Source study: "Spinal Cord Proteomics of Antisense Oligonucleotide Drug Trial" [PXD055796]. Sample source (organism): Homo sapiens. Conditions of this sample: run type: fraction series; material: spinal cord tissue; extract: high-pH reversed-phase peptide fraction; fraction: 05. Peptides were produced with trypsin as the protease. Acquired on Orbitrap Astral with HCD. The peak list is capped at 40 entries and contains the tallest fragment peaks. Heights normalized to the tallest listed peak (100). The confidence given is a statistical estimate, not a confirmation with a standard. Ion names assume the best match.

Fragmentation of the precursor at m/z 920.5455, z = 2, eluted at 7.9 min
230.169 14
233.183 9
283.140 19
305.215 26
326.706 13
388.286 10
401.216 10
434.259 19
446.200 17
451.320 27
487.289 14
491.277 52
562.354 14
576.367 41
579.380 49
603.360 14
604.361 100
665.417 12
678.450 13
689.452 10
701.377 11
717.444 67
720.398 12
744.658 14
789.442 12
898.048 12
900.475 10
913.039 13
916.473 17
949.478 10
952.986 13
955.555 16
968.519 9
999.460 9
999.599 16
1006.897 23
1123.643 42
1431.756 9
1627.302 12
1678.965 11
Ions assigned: 451.320 -> y1 +K(tmtpro); 579.380 -> y2 +Q; 678.450 -> y3 +V; 955.555 -> y5 +NY; 1123.643 -> y7 +PA; 434.259 -> b1 +(tmtpro)-E; 491.277 -> b2 +G; 604.361 -> b3 +I; 717.444 -> b4 +I; 562.354 -> y2-NH3; 576.367 -> a3; 689.452 -> a4; 283.140 -> internal PAN; 305.215 -> tag ion
Hits: {"(tmtpro)-EGIIPANYVQK(tmtpro)": "99%"}
Chemical formula: C72[13C]14H140N16[15N]4O23 | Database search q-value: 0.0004 | From protein: Tyrosine-protein kinase CSK (CSK, P41240) | Location: 57-67